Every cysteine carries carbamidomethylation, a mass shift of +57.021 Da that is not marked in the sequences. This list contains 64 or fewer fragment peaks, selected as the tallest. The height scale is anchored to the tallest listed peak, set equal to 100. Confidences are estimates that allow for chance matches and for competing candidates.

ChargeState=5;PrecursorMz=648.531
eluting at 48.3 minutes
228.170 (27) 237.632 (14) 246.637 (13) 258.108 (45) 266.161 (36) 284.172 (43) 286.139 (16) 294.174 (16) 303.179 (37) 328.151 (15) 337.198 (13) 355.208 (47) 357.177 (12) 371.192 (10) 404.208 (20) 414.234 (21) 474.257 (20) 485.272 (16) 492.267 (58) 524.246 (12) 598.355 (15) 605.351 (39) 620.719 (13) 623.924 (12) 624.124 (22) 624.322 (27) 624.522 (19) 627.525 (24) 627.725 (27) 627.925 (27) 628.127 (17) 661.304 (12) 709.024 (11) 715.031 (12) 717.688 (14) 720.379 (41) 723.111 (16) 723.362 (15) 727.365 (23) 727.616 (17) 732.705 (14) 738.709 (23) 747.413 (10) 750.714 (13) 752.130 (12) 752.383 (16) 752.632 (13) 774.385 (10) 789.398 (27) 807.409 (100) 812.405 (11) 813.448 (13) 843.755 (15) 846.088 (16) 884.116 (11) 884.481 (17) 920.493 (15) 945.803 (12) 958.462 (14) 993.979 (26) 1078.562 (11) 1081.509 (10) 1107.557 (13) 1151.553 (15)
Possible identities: not identified
Observed mass: 3237.619 Da

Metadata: Species sampled: Homo sapiens. Recorded for this sample: material: Achilles tendon biopsy; clinical group: acute Achilles tendon rupture; method: C18 nanoLC, Q Exactive HF, data-dependent HCD. Enzyme: trypsin. Ion dissociation was performed by HCD.